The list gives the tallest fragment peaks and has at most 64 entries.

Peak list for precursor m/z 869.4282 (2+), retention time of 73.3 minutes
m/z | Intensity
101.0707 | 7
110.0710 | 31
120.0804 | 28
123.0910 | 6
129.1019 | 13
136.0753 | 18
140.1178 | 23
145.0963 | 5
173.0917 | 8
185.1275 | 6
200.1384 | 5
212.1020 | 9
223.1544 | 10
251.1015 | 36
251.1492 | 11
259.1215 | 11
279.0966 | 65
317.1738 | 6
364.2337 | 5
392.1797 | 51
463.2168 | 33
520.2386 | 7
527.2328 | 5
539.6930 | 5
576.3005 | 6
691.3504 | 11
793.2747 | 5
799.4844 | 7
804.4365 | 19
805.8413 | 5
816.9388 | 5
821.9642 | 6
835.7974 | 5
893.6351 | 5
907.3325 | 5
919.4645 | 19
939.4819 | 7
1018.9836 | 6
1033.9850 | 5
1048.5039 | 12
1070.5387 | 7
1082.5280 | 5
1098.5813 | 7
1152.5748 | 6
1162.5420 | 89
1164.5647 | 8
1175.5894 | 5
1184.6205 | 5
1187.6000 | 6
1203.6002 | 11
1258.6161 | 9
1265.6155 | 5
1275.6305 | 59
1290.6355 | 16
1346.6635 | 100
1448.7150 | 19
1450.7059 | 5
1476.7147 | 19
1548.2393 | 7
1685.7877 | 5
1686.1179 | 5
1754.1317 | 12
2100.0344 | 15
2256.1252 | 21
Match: DYIALNEDLRSWTAA 50% / DYLALNEDLRSWTAA 50%
The I/L forms fit the peaks equally well.
Peak identities for the first candidate:
1346.66 y12
1162.54 y10
279.10 b2
1275.63 y11
392.18 b3
251.10 a2
463.22 b4
804.44 y7
919.46 y8
1476.71 b12
1448.72 a12
136.08 Y immonium
1290.64 b11
1048.50 y9
1203.60 b10
691.35 y6
1258.62 y11-NH3
173.09 internal TA
185.13 internal IA
576.30 b5
145.10 internal TA-CO

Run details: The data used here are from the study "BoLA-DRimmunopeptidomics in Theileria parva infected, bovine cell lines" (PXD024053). The biological source of the sample is Bos taurus. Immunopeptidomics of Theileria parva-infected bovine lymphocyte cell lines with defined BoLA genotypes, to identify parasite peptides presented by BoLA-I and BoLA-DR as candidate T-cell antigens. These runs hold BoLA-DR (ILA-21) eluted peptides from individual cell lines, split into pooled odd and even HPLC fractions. Was there a digestion step? No, the peptides were measured without protease treatment.